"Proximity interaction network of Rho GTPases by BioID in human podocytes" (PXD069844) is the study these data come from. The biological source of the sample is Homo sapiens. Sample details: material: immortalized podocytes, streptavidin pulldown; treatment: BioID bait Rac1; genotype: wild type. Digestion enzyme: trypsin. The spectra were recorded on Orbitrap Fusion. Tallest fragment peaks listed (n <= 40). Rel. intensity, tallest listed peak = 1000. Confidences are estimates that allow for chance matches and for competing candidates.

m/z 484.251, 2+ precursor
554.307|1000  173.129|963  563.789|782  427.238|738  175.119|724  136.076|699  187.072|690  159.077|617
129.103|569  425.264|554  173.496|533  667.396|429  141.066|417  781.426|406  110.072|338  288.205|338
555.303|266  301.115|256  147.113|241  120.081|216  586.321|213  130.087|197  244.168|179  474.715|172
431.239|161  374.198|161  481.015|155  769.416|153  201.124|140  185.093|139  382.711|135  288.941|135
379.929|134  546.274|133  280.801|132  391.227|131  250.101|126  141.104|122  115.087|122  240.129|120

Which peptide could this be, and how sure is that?
1. GENLEHLR (0.99)

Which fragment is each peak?
m/z 554.307: y4
m/z 175.119: y1
m/z 187.072: b2
m/z 159.077: a2
m/z 425.264: y3
m/z 667.396: y5
m/z 781.426: y6
m/z 110.072: imm(H)
m/z 288.205: y2
m/z 301.115: b3
m/z 382.711: y6-17^2